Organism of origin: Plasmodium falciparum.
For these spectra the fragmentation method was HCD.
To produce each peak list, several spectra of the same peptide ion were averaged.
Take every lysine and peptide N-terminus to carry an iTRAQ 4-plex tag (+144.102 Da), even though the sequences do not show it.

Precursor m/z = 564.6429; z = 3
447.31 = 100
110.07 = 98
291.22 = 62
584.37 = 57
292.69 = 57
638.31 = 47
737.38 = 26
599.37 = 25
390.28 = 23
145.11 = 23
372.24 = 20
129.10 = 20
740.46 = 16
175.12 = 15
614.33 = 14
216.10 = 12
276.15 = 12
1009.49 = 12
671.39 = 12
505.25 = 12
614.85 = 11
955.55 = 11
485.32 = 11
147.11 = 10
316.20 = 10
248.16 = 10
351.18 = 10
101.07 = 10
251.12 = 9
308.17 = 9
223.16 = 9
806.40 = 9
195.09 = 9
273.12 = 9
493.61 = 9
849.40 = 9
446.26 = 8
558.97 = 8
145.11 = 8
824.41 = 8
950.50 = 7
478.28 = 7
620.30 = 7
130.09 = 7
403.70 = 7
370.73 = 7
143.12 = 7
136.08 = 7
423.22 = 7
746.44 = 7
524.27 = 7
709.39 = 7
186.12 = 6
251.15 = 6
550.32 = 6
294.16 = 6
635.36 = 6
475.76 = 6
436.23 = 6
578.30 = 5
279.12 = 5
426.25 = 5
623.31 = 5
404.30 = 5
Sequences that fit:
  MFTNVSQGVHGVK - high, 99%
Mods: only the fixed ones | Monoisotopic mass: 1690.9068 Da | Residues the ladder does not order: none
Peaks accounted for:
447.31 = 100 [y(3)+]
110.07 = 98 [imm(H)]
291.22 = 62 [y(1)+]
584.37 = 57 [y(4)+]
292.69 = 57 [y(4)++]
638.31 = 47 [b(4)+]
737.38 = 26 [b(5)+]
599.37 = 25 [none]
390.28 = 23 [y(2)+]
145.11 = 23 [cleaved tag]
372.24 = 20 [none]
129.10 = 20 [none]
740.46 = 16 [y(6)+]
175.12 = 15 [none]
614.33 = 14 [none]
216.10 = 12 [internal TN]
276.15 = 12 [b(1)+]
1009.49 = 12 [b(8)+]
671.39 = 12 [none]
505.25 = 12 [none]
614.85 = 11 [none]
955.55 = 11 [y(8)+]
485.32 = 11 [none]
147.11 = 10 [none]
316.20 = 10 [none]
248.16 = 10 [a(1)+]
351.18 = 10 [internal GVHG]
101.07 = 10 [imm(Q)]
251.12 = 9 [none]
308.17 = 9 [none]
223.16 = 9 [none]
806.40 = 9 [b(6)-H2O+]
195.09 = 9 [internal HG]
273.12 = 9 [internal SQG]
493.61 = 9 [none]
849.40 = 9 [none]
446.26 = 8 [none]
558.97 = 8 [parent-NH3+++]
145.11 = 8 [none]
824.41 = 8 [b(6)+]
950.50 = 7 [none]
478.28 = 7 [y(8)++]
620.30 = 7 [b(4)-H2O+]
130.09 = 7 [none]
403.70 = 7 [none]
370.73 = 7 [y(6)++]
143.12 = 7 [none]
136.08 = 7 [none]
423.22 = 7 [b(2)+]
746.44 = 7 [none]
524.27 = 7 [b(3)+]
709.39 = 7 [a(5)+]
186.12 = 6 [none]
251.15 = 6 [none]
550.32 = 6 [none]
294.16 = 6 [internal GVH]
635.36 = 6 [y(11)++]
475.76 = 6 [none]
436.23 = 6 [none]
578.30 = 5 [none]
279.12 = 5 [none]
426.25 = 5 [y(7)-NH3++]
623.31 = 5 [b(10)++]
404.30 = 5 [none]